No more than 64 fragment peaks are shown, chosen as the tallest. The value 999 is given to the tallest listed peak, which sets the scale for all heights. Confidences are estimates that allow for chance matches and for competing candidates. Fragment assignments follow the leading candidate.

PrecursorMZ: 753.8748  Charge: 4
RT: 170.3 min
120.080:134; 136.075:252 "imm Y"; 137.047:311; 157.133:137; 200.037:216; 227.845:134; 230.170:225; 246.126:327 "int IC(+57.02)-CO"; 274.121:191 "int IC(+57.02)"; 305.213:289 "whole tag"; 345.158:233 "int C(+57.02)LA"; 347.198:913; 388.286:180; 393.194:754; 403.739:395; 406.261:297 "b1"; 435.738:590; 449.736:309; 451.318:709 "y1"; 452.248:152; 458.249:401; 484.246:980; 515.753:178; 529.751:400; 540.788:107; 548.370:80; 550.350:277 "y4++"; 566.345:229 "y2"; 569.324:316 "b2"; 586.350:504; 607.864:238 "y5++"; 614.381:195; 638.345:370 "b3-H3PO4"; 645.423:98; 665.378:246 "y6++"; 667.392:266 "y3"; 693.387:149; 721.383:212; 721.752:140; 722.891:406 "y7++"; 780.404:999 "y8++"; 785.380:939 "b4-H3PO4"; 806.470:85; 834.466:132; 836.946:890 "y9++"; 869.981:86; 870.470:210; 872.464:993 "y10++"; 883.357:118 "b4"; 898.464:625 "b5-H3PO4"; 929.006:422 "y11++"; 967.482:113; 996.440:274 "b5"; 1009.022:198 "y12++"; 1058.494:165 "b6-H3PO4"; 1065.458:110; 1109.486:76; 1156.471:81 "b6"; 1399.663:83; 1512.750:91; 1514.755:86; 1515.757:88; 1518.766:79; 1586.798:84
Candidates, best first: {"(+304.21)-TYS(+79.97)M(+15.99)IC(+57.02)LAIDDDDK(+304.21)TDK(+304.21)": "99%"}
Mods: a TMTpro tag on the N-terminus, phosphorylation on S3, oxidation on M4, carbamidomethylation on C6, a TMTpro tag on K14 and a TMTpro tag on K17 | Calculated monoisotopic mass: 3011.4690 Da | Precursor mass error: +0.3 ppm | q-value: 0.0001 | Protein match: Rhophilin-2 (RHPN2, Q8IUC4) | Species: Homo sapiens | Stretches of unproven order: S3-M4

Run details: This sample is of Homo sapiens origin. Proteolysis: trypsin. Precursor fragmentation: HCD.